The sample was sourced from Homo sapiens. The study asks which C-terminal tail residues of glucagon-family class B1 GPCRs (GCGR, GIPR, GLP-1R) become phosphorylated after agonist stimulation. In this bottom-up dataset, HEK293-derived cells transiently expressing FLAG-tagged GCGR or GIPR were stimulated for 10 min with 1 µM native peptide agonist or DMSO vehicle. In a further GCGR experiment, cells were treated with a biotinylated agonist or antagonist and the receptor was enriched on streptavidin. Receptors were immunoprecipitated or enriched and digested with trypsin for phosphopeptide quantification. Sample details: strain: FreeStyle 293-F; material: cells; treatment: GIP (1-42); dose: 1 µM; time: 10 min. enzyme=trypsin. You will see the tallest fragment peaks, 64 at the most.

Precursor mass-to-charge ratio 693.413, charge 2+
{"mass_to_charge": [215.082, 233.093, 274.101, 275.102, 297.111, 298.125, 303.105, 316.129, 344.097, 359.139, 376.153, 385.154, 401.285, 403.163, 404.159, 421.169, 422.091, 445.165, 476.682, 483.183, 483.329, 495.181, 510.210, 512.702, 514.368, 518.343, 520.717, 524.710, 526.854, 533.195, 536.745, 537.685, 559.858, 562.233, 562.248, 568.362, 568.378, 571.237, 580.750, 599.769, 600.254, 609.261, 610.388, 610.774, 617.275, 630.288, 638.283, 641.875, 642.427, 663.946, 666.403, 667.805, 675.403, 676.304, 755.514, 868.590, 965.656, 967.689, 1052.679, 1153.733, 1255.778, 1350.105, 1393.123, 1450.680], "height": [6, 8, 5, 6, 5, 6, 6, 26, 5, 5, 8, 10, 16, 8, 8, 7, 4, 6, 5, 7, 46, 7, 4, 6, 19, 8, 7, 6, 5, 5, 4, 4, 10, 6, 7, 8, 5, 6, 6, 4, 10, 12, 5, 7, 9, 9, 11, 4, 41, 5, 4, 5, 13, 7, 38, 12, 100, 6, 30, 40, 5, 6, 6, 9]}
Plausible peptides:
#1 MTTSPILQLLLR (firm)
Elemental formula: C62H112N16O17S
Theoretical neutral mass: 1384.8112 Da
Bond coverage: 8 of 11
Order taken from the database: M1-T2, L10-R12
Fragment assignments: b(2)-H2O (215.082), b(2) (233.093), b(3)-H2O (316.129), y(3) (401.285), b(4)-H2O (403.163), b(4) (421.169), y(8)++ (483.329), y(4) (514.368), y(9)++ (526.854), y(10)-H2O++ (568.362), y(5) (642.427), y(6) (755.514), y(7) (868.590), y(8) (965.656), y(9) (1052.679), y(10) (1153.733)